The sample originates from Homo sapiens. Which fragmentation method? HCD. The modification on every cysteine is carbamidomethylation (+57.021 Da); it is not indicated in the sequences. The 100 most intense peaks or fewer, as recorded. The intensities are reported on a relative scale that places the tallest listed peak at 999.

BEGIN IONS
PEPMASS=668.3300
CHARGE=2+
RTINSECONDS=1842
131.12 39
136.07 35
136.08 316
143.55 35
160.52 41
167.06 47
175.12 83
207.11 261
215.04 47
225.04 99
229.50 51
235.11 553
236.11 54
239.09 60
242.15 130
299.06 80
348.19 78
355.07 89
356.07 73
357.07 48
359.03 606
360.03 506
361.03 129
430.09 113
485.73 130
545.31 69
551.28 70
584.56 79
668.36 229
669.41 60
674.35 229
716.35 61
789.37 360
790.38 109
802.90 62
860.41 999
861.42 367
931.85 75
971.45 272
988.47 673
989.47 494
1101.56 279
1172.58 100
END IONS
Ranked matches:
- YAIQADEEQLR (confidence 99%)
Monoisotopic mass: 1334.6466 Da
Error: -0.9 ppm
Explained intensity: 68%
Bonds covered: 8 of 10
Stretches of unproven order: E8-L10
Marked peaks: 136.08 = imm. Y, 175.12 = y1, 207.11 = a2, 235.11 = b2, 236.11 = b2 M+1, 242.15 = internal IQ, 348.19 = b3, 485.73 = y8-H2O²⁺, 545.31 = y4, 551.28 = y9²⁺, 674.35 = y5, 789.37 = y6, 790.38 = y6 M+1, 860.41 = y7, 861.42 = y7 M+1, 971.45 = y8-NH3, 988.47 = y8, 989.47 = y8 M+1, 1101.56 = y9, 1172.58 = y10